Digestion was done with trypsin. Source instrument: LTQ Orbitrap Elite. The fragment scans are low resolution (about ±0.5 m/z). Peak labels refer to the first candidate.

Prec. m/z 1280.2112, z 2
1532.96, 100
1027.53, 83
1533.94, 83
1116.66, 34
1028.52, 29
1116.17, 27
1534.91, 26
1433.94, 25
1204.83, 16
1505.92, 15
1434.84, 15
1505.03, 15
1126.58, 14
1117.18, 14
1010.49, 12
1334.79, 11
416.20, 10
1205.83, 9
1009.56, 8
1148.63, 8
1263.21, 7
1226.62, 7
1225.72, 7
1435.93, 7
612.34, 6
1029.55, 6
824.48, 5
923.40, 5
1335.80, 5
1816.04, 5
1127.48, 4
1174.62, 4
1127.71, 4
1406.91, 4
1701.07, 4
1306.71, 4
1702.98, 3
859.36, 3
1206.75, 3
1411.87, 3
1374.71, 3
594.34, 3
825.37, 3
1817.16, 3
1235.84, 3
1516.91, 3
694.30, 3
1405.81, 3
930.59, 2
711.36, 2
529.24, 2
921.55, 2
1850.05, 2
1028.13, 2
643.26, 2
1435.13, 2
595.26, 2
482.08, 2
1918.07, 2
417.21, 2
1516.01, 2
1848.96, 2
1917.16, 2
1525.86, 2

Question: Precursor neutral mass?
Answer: Applying (m/z − 1.00728) × 2 yields 2558.408 Da.

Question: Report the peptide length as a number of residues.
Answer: 25 residues.

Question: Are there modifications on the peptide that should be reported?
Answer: The answer is no.

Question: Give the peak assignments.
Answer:
y4	416.20
y5	529.24
y6	643.26
y8	859.36
y9	930.59
y10	1027.53
y11	1126.58
y12	1225.72
y14	1411.87
y21^2	1116.17
b7	711.36
b9	921.55
b11	1148.63
b13	1334.79
b14	1433.94
b15	1532.96
b17	1701.07
b19	1917.16
y10-H2O	1009.56
y10-NH3	1010.49
y13-H2O	1306.71
b7-NH3	694.30
a14	1405.81
a15	1505.03
y4 isotope	417.21
y11 isotope	1127.48
b13 isotope	1335.80
b14 isotope	1434.84
b15 isotope	1533.94
b19 isotope	1918.07

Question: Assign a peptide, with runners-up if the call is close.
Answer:
1) AAADLRLPLNLSVVVPASENLPDGK (99%)

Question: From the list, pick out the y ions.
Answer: y4, y5, y6, y8, y9, y10, y11, y12, y14 and y21.

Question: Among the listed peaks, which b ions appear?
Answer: b7, b9, b11, b13, b14, b15, b17 and b19.